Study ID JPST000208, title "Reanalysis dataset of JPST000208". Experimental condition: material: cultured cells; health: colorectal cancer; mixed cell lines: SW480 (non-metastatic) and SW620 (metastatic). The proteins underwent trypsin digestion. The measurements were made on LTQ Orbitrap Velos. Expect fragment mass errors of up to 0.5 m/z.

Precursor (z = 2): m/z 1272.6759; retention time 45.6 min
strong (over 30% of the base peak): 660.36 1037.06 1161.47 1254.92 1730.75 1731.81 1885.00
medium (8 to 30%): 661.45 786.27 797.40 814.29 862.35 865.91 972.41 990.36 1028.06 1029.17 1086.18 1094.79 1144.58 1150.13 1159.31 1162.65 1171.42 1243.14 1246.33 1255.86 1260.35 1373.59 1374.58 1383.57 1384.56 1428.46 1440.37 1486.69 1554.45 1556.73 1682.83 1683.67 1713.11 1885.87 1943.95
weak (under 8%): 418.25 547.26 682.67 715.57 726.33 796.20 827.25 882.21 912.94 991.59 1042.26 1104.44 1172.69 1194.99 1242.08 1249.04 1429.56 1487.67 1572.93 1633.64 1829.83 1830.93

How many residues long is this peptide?
It contains 22 residues.

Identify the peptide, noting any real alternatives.
VKEDENVPFLLVGNKSDLEDKR
Probability: 99%
Other possibilities: -

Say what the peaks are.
{"418.25": "y(3)", "547.26": "y(4)", "660.36": "y(5)", "661.45": "y(5) iso1", "786.27": "a(7)", "796.20": "b(7)-H2O", "814.29": "b(7)", "862.35": "y(7)", "865.91": "y(15)++", "972.41": "y(8)-H2O or y(17)++", "990.36": "y(8)", "1028.06": "y(18)-H2O++", "1037.06": "y(18)++", "1104.44": "y(9)", "1150.13": "y(20)-H2O++", "1161.47": "y(10)", "1162.65": "y(10) iso1", "1171.42": "b(10)", "1373.59": "y(12)", "1374.58": "y(12) iso1", "1383.57": "b(12)", "1384.56": "b(12) iso1", "1486.69": "y(13)", "1487.67": "y(13) iso1", "1633.64": "y(14)", "1682.83": "b(15)", "1683.67": "b(15) iso1", "1730.75": "y(15)", "1731.81": "y(15) iso1", "1829.83": "y(16)", "1830.93": "y(16) iso1", "1885.00": "b(17)", "1885.87": "b(17) iso1", "1943.95": "y(17)"}

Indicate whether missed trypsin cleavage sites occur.
3: after K2, K15 and K21.